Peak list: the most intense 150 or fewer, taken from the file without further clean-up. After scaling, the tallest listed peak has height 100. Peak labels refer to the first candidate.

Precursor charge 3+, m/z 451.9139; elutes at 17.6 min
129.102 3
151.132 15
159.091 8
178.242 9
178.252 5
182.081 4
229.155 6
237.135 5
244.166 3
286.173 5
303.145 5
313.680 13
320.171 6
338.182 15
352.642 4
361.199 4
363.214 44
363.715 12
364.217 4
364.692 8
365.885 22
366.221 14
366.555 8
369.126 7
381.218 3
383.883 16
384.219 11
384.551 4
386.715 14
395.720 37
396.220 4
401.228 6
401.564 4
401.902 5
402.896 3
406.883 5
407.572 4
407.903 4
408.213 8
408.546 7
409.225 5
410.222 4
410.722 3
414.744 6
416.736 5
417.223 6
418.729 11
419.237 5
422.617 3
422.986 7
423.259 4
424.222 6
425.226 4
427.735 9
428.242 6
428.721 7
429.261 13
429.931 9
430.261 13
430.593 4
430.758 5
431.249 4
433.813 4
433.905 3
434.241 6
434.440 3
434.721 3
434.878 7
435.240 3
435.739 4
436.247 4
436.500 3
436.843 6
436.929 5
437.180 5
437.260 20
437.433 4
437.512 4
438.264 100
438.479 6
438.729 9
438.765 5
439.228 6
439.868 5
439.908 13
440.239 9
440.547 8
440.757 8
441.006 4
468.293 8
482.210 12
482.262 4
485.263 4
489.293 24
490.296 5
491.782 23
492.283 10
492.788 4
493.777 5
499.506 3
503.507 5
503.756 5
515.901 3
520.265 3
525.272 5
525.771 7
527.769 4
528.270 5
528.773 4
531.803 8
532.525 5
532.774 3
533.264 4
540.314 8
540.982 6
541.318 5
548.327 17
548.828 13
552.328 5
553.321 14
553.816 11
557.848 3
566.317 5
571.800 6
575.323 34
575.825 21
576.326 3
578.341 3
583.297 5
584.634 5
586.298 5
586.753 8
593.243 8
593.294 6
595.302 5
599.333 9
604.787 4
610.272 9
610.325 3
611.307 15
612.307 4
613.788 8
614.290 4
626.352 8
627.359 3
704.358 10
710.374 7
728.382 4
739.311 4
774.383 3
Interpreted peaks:
m/z 361.199: y2
m/z 489.293: y3
m/z 626.352: y4
m/z 313.680: y4++
m/z 363.214: y5++
m/z 427.735: y6++
m/z 491.782: y7++
m/z 548.327: y8++
m/z 365.885: y8+++
m/z 728.382: b6
m/z 364.692: b6++
m/z 575.323: b9++
m/z 418.729: y6-H2O++
m/z 482.262: b4-H2O
m/z 611.307: b5-H2O
m/z 710.374: b6-H2O
m/z 424.222: b7-H2O++
m/z 566.317: b9-H2O++
m/z 159.091: imm. W
m/z 363.715: y5++ iso1
m/z 364.217: y5++ iso2
m/z 366.221: y8+++ iso1
m/z 366.555: y8+++ iso2
m/z 490.296: y3 iso1
m/z 492.283: y7++ iso1
m/z 492.788: y7++ iso2
m/z 548.828: y8++ iso1
m/z 575.825: b9++ iso1
m/z 576.326: b9++ iso2
m/z 612.307: b5-H2O iso1
m/z 627.359: y4 iso1
Proposed peptides: {"EEIKEVHKRW": 0.99}
Modified residues: none
Monoisotopic mass: 1352.7201 Da
Precursor error: -0.2 ppm
Explained intensity: 30%
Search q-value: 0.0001
Protein match: Lysosomal-trafficking regulator (LYST, Q99698)
Residues: 3070-3079
Taxon: Homo sapiens
Neutral mass: 1352.720 Da
Order not shown by the fragments: none

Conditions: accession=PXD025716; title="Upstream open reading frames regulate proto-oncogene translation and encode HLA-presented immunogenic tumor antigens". organism=Homo sapiens. The sample: material: CD34-enriched hematopoietic progenitor cells from mobilized blood; clinical group: benign (no hematological malignancy); extract: HLA class I peptides (W6/32 immunoaffinity); method: nano-LC-MS/MS, Orbitrap Fusion Lumos, CID, positive. Prep note: protease digestion skipped. The fragments were produced by CID.